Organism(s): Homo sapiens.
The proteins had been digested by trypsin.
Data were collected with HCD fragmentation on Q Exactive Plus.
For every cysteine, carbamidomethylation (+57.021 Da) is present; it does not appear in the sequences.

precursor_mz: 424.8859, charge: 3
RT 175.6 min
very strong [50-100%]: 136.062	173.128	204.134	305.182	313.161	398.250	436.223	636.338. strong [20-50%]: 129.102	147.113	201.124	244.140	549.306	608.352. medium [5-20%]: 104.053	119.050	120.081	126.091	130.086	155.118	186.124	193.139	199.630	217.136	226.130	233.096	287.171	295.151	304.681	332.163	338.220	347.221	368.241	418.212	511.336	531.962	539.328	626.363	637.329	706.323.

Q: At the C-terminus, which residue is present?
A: K, that is, lysine.

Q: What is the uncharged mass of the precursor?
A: A neutral mass of 1271.636 Da follows from (m/z − 1.00728) × 3.

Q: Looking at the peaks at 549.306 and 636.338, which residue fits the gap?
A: The difference is 87.032, which corresponds to serine (S), residue mass 87.032.

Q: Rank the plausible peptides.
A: RSS(ph)LLSLMTGK
Confidence in the match: probable, 90%
Runners-up: RS(ph)SLLSLMTGK - outside chance, 10%

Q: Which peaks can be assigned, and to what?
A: 104.053 (M immonium), 129.102 (y1-18), 130.086 (y1-17), 147.113 (y1), 173.128 (internal-LS-28), 186.124 (y2-18), 201.124 (internal-LS), 204.134 (y2), 226.130 (b2-18), 233.096 (internal-MT), 244.140 (b2), 287.171 (y3-18), 305.182 (y3), 313.161 (b3-98), 332.163 (internal-SLM), 418.212 (y4-18), 436.223 (y4), 539.328 (b5-98), 549.306 (y5), 626.363 (b6-98), 636.338 (y6), 706.323 (b6-18)

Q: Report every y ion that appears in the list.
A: y1, y2, y3, y4, y5 and y6.

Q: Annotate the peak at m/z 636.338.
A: m/z 636.338 is due to y6, that is, the last 6 residues (SLMTGK), charge 1+.